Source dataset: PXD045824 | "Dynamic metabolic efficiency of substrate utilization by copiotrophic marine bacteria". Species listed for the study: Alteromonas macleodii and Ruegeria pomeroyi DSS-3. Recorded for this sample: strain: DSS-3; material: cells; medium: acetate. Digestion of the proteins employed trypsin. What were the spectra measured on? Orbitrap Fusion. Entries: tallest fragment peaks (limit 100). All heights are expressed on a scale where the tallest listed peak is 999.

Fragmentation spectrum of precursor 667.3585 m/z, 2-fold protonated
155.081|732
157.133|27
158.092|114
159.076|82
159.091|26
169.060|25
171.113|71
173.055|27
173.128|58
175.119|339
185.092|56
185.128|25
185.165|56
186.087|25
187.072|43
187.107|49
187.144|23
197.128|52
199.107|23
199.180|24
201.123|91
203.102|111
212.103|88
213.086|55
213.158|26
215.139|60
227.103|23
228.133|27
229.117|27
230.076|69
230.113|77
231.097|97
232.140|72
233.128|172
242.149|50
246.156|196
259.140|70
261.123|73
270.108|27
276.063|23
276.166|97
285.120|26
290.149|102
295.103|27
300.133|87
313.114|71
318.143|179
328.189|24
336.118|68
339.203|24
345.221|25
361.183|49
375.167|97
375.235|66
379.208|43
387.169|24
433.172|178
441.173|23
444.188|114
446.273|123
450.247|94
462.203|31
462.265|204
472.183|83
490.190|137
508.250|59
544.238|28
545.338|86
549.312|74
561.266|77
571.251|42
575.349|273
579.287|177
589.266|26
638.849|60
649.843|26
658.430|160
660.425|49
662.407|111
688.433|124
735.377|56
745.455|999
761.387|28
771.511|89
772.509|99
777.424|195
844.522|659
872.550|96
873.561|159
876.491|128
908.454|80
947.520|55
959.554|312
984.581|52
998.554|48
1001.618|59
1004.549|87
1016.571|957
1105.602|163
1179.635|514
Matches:
  GPYGDVGLLSVTR (high)
Mods: none | Molecular formula: C59H96N16O19 | Calculated mass: 1332.7038 Da | Mass error: -1.0 ppm | Share of listed intensity explained: 62% | Backbone bonds with an ion: 12 of 12 | Source protein: Autoinducer-binding transcriptional regulator LuxR (luxR-2, Q5LR45) | Residues: 114-126 | Protein's organism: Ruegeria pomeroyi | Order taken from the database: none
Interpreted peaks:
- 175.119: y1
- 276.166: y2
- 375.235: y3
- 462.265: y4
- 575.349: y5
- 688.433: y6
- 745.455: y7
- 844.522: y8
- 959.554: y9
- 1016.571: y10
- 1179.635: y11
- 638.849: y12²⁺
- 155.081: b2
- 318.143: b3
- 375.167: b4
- 490.190: b5
- 589.266: b6
- 158.092: y1-NH3
- 259.140: y2-NH3
- 998.554: y10-H2O
- 300.133: b3-H2O
- 472.183: b5-H2O
- 571.251: b6-H2O
- 290.149: a3
- 561.266: a6
- 171.113: internal GL
- 173.128: internal LS-CO
- 187.107: internal SV
- 201.123: internal LS
- 233.128: internal PY-CO
- 261.123: internal PY
- 336.118: internal YGD
- 433.172: internal PYGD
Probably mixed in: DGGTQTILVTLGR (2+, m/z 665.87): b2 173.055, b3 230.076, y2 232.140, y3 345.221, y4 446.273, y5 545.338, y7 771.511, y8 872.550